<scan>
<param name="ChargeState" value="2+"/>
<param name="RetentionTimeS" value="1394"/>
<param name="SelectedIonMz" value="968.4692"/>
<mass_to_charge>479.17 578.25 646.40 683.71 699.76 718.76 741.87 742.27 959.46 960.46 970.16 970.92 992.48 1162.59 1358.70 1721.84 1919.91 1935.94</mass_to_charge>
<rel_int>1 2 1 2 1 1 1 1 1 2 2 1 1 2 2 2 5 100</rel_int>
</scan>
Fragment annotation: y_12 1358.70, y_15 +SFE 1721.84, b_5 578.25, precursor-18^2 959.46, precursor 1935.94
Candidate peptides:
1. VDSFEPVSSNNDLKEQK (tentative)
Observed mass: 1934.924 Da

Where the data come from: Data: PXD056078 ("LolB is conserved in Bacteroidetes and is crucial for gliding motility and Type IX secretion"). This sample is of Flavobacterium johnsoniae origin. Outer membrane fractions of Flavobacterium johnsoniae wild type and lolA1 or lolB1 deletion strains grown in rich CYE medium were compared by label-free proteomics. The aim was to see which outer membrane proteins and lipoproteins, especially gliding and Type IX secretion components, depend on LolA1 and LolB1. Digestion was done with trypsin. Instrument: timsTOF Pro.